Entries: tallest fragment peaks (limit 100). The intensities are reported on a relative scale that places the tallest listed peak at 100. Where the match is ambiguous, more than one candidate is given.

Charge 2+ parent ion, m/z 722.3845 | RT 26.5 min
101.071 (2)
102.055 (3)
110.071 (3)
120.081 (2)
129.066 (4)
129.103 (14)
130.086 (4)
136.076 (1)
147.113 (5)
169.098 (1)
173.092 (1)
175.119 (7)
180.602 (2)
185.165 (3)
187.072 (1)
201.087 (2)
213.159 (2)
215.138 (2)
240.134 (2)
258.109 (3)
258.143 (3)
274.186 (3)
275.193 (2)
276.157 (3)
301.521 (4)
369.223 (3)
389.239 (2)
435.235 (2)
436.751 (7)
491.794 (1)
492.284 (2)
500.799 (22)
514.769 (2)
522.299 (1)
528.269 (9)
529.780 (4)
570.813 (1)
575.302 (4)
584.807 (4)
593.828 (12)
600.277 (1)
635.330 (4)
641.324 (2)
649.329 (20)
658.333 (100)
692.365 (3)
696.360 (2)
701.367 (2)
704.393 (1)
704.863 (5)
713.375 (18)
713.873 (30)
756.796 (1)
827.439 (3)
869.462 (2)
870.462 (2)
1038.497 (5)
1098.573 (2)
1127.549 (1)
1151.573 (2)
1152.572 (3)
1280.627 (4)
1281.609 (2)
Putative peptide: GAEADRIRGELEK
Assignment confidence: almost certain
Runners-up: n/a
PTMs: none; Theoretical neutral mass: 1442.7478 Da; Share of listed intensity explained: 51%; Cleavages seen: 8 of 12; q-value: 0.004; Precursor neutral mass: 1442.754 Da; Residues the ladder does not order: G1-A2, A4-D5, I7-R8, G9-E10
Peak labels:
101.071  a2
102.055  imm. E
129.066  b2
129.103  y1-H2O
130.086  y1-NH3
147.113  y1
173.092  internal AE-CO
187.072  internal AD
201.087  internal AE
258.109  b3
258.143  y2-H2O
276.157  y2
389.239  y3
435.235  b8^2
491.794  y8-H2O^2
492.284  y8-NH3^2
500.799  y8^2
528.269  b10^2
575.302  y5
584.807  b11^2
593.828  y10^2
600.277  b6
649.329  b12^2
713.375  prec-H2O^2
713.873  prec-NH3^2
869.462  b8
870.462  b8 isotope
1038.497  b10-NH3
1151.573  b11-NH3
1152.572  b11-NH3 isotope
1280.627  b12-NH3

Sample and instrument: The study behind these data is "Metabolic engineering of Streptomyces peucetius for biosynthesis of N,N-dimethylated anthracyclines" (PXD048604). Material from Streptomyces peucetius subsp. caesius was analysed. Proteins were proteolysed with trypsin. Mass spectrometer: Q Exactive HF. Fragmentation method: HCD.